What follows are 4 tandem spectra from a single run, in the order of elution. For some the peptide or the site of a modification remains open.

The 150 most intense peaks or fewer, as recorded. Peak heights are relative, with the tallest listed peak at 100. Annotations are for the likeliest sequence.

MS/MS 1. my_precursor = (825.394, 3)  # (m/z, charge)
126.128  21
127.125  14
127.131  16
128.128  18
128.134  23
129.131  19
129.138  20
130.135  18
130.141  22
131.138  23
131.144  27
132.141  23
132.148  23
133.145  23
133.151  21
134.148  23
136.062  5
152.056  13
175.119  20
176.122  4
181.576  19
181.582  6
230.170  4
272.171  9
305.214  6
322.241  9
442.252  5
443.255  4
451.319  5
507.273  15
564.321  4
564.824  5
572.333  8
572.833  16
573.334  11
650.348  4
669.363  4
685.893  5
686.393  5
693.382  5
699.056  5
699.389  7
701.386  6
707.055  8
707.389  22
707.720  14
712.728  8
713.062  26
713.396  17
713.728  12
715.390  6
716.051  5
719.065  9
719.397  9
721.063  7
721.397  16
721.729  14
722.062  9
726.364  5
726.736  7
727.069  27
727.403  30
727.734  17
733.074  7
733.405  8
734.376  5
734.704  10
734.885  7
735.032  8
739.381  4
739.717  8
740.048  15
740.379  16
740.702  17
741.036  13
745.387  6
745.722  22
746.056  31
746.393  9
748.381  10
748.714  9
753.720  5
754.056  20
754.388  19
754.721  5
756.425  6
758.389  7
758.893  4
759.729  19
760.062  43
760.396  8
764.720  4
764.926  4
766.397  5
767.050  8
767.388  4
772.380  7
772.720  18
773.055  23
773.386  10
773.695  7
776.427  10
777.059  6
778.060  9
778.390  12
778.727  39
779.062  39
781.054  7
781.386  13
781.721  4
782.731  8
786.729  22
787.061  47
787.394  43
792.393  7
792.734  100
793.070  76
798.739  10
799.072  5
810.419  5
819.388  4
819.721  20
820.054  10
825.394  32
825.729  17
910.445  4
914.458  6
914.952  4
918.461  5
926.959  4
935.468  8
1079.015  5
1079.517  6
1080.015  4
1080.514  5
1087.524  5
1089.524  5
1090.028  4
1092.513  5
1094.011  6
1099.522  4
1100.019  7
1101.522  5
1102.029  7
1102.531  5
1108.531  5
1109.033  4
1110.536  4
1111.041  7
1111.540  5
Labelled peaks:
- 126.13: tag reporter
- 127.13: tag reporter
- 127.13: tag reporter
- 128.13: tag reporter
- 128.13: tag reporter
- 129.13: tag reporter
- 129.14: tag reporter
- 130.14: tag reporter
- 130.14: tag reporter
- 131.14: tag reporter
- 131.14: tag reporter
- 132.14: tag reporter
- 132.15: tag reporter
- 133.15: tag reporter
- 133.15: tag reporter
- 134.15: tag reporter
- 175.12: y1
- 176.12: y1 13C
- 272.17: y2
- 305.21: intact tag
- 507.27: b2
- 792.73: precursor-98^3
- 793.07: precursor-98^3 13C
- 810.42: y7-98
- 819.39: precursor-18^3
- 819.72: precursor-17^3
- 820.05: precursor-17^3 13C
- 825.39: precursor^3
- 825.73: precursor^3 13C
- 910.45: b15-98^2
- 935.47: y17-98^2
Potential peptides:
- (+304.21)-SDTPRRNSSSSSSPS(+79.97)ERPR 0.25
- (+304.21)-SDTPRRNSSSSSS(+79.97)PSERPR 0.20
- (+304.21)-SDTPRRNSS(+79.97)SSSSPSERPR 0.15
- (+304.21)-SDT(+79.97)PRRNSSSSSSPSERPR 0.10

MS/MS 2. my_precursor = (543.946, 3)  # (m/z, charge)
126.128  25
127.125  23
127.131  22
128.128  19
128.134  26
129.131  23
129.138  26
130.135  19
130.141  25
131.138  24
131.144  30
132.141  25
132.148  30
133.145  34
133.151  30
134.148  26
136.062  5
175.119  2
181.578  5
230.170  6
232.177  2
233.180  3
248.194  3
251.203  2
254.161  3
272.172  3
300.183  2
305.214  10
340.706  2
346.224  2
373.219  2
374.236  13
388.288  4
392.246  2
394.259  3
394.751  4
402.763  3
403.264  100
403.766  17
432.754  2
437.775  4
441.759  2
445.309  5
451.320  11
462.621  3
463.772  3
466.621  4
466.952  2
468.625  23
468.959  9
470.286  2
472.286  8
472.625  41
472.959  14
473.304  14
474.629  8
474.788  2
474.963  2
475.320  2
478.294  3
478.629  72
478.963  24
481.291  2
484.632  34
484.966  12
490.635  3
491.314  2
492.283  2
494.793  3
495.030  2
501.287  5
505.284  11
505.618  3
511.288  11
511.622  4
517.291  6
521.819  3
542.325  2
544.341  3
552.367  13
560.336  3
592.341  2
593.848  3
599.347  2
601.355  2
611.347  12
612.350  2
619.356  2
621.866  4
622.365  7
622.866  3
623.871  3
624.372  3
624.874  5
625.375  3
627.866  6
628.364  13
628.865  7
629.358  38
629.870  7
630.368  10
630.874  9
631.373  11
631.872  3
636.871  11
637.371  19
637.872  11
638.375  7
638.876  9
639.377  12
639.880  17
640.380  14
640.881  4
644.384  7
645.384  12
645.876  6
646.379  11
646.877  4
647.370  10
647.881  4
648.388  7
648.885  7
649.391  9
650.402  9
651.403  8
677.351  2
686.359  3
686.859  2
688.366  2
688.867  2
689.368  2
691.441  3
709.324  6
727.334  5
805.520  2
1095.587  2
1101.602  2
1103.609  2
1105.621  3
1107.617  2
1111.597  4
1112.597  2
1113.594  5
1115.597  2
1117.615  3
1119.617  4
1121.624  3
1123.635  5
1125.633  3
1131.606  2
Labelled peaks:
- 126.13: tag reporter
- 127.13: tag reporter
- 127.13: tag reporter
- 128.13: tag reporter
- 128.13: tag reporter
- 129.13: tag reporter
- 129.14: tag reporter
- 130.14: tag reporter
- 130.14: tag reporter
- 131.14: tag reporter
- 131.14: tag reporter
- 132.14: tag reporter
- 132.15: tag reporter
- 133.15: tag reporter
- 133.15: tag reporter
- 134.15: tag reporter
- 305.21: intact tag
- 346.22: y3-17^2
- 392.25: b1
- 394.26: y4-18^2
- 394.75: y4-17^2
- 403.26: y4^2
- 403.77: y4^2 13C
- 437.78: y5-98^2
- 451.32: y1
- 473.30: b2-18
- 491.31: b2
- 511.29: precursor-98^3
- 511.62: precursor-98^3 13C
- 552.37: y2
- 560.34: b3-98
- 691.44: y3-17
- 727.33: b4-98
- 805.52: y4
Potential peptides:
- (+304.21)-SVS(+79.97)S(+79.97)PRTK(+304.21) 0.75
- (+304.21)-S(+79.97)VSS(+79.97)PRTK(+304.21) 0.25
Protein's organism: Mus musculus

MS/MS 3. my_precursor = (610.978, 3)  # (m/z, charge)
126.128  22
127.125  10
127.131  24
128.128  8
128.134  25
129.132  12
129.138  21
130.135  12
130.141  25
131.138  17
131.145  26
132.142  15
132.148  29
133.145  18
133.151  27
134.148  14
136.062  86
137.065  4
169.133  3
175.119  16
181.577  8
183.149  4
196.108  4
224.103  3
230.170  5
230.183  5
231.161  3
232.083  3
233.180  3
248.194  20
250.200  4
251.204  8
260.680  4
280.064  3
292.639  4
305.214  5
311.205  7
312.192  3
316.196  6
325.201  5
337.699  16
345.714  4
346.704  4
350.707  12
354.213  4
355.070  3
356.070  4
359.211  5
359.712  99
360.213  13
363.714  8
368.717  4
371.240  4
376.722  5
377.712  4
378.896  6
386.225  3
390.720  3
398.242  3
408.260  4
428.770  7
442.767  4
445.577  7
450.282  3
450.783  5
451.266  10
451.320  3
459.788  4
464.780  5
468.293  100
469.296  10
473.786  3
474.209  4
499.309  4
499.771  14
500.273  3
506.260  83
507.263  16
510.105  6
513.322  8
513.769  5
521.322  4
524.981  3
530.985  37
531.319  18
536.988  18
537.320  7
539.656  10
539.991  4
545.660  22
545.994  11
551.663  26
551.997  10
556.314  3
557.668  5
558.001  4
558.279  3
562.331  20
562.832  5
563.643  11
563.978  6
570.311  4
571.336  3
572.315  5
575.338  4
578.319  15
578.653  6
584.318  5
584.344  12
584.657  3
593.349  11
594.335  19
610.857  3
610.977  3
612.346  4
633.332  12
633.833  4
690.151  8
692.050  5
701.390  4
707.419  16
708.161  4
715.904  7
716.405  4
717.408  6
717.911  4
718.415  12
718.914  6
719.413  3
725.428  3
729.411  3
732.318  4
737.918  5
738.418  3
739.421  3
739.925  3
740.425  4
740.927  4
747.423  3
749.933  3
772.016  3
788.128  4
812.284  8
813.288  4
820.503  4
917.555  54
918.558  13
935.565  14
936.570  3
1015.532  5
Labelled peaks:
- 126.13: tag reporter
- 127.13: tag reporter
- 127.13: tag reporter
- 128.13: tag reporter
- 128.13: tag reporter
- 129.13: tag reporter
- 129.14: tag reporter
- 130.14: tag reporter
- 130.14: tag reporter
- 131.14: tag reporter
- 131.15: tag reporter
- 132.14: tag reporter
- 132.15: tag reporter
- 133.15: tag reporter
- 133.15: tag reporter
- 134.15: tag reporter
- 175.12: y1
- 231.16: b1^2
- 305.21: intact tag
- 316.20: b3-18^2
- 325.20: b3^2
- 354.21: y3-17
- 359.71: b4-98^2
- 360.21: b4-98^2 13C
- 371.24: y3
- 450.28: y4-18
- 451.27: y4-17
- 464.78: b6-98^2
- 468.29: y4
- 469.30: y4 13C
- 513.77: b6^2
- 521.32: b7-98^2
- 570.31: b7^2
- 578.32: precursor-98^3
- 578.65: precursor-98^3 13C
- 594.34: y6-98
- 610.98: precursor^3
- 633.33: b9-98^2
- 633.83: b9-98^2 13C
- 707.42: y7-98
- 718.42: b4-98
- 719.41: b4-98 13C
- 820.50: y8-98
- 917.56: y9-98
- 918.56: y9-98 13C
- 1015.53: y9
Potential peptides:
- (+304.21)-RSTS(+79.97)PIIGS(+79.97)PPVR 0.90
Calculated mass: 1829.9127 Da | Bonds covered: 8 of 12 | Protein's organism: Mus musculus | Order not fixed by the main ion series: S2-T3, P5-I6, G8-S9, P11-V12

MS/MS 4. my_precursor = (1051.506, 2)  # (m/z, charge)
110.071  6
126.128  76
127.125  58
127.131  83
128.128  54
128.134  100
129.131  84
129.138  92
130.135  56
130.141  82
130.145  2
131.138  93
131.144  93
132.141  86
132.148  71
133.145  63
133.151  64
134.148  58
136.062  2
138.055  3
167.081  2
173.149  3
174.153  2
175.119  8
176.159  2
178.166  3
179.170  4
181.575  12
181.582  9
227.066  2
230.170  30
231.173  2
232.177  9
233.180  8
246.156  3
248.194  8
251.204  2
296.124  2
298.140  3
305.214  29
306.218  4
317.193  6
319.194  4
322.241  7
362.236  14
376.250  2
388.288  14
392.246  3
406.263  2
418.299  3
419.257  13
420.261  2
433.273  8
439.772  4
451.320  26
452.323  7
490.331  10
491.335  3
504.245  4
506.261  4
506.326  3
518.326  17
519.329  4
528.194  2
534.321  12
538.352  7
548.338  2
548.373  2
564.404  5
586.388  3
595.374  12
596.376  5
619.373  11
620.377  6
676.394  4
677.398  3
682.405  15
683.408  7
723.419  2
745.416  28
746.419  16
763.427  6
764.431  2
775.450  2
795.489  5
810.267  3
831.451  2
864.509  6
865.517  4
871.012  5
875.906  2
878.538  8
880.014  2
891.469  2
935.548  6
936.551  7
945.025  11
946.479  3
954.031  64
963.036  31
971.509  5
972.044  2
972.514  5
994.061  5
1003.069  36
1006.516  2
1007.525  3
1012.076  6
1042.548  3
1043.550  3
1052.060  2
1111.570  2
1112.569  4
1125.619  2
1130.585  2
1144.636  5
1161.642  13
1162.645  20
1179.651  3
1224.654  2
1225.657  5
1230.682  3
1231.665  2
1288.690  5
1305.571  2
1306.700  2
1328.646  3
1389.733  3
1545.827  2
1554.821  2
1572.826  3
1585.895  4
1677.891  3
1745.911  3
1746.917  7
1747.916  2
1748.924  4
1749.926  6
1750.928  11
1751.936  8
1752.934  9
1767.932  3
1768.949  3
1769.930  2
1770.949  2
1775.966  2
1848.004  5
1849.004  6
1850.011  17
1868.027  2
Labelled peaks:
- 126.13: tag reporter
- 127.13: tag reporter
- 127.13: tag reporter
- 128.13: tag reporter
- 128.13: tag reporter
- 129.13: tag reporter
- 129.14: tag reporter
- 130.14: tag reporter
- 130.14: tag reporter
- 130.15: tag reporter
- 131.14: tag reporter
- 131.14: tag reporter
- 132.14: tag reporter
- 132.15: tag reporter
- 133.15: tag reporter
- 133.15: tag reporter
- 134.15: tag reporter
- 298.14: internal-PEA
- 305.21: intact tag
- 306.22: intact tag 13C
- 362.24: b1
- 419.26: b2
- 420.26: b2 13C
- 451.32: y1
- 452.32: y1 13C
- 490.33: a3
- 491.34: a3 13C
- 518.33: b3
- 519.33: b3 13C
- 538.35: y2
- 595.37: y3
- 596.38: y3 13C
- 619.37: b4
- 620.38: b4 13C
- 676.39: b5
- 677.40: b5 13C
- 682.41: y4
- 683.41: y4 13C
- 745.42: b6-98
- 746.42: b6-98 13C
- 795.49: y5
- 864.51: y6-98
- 865.52: y6-98 13C
- 935.55: y7-98
- 971.51: b8-98
- 972.51: b8-98 13C
- 1042.55: b9-98
- 1043.55: b9-98 13C
- 1161.64: y9-98
- 1328.65: y10-98
Potential peptides:
- (+304.21)-GGVTGS(+79.97)PEAS(+79.97)ISGSK(+304.21) 0.99
Calculated mass: 2100.9991 Da | Bonds covered: 10 of 14 | Protein's organism: Mus musculus | Order not fixed by the main ion series: S6-S10

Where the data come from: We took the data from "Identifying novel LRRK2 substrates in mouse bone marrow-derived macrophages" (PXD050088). The origin of the sample is Mus musculus. The study asks how the Parkinson's disease-linked LRRK2 G2019S variant, and a kinase-dead D1994A mutant, change LRRK2 substrate phosphorylation in mouse bone marrow-derived macrophages after lysosomal damage. Wild-type and mutant macrophages, untreated or treated with LLOMe, were compared by TMTpro 16-plex proteomics and phosphoproteomics with four replicates per condition. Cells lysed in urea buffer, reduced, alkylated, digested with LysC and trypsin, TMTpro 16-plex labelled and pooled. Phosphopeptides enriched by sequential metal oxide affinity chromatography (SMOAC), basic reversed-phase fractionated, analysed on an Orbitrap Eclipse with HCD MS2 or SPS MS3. Recorded for this sample: material: bone marrow-derived macrophages. Digestion was done with trypsin. Acquired on Orbitrap Eclipse with HCD.